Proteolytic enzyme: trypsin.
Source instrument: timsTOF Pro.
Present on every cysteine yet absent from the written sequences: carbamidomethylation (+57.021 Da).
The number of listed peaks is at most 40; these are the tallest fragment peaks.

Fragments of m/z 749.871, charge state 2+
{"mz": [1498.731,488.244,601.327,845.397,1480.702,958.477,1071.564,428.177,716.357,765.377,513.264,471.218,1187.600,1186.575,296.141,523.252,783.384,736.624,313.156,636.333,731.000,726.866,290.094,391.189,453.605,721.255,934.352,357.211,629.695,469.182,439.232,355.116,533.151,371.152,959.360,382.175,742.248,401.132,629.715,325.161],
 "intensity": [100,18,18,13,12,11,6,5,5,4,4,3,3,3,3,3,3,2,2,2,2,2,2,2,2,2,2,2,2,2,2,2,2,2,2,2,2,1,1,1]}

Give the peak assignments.
391.189	y3 +ESR
488.244	y4 +P
601.327	y5 +L
716.357	y6 +D
845.397	y7 +E
958.477	y8 +L
1071.564	y9 +L
1186.575	y10 +D
428.177	b5
783.384	b8 +LLE
471.218	y4-17
523.252	b6-18
636.333	b7-18
765.377	b8-18
1498.731	prec
371.152	int(PGTD)

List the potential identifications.
GPGTDLLEDLPESR
Assignment confidence: confident

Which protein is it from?
GATA binding protein 6 (GATA6, F1N1M2), residues 373 to 386.

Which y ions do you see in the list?
y3, y4, y5, y6, y7, y8, y9 and y10.

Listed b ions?
b5 and b8.

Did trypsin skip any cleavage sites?
None were missed.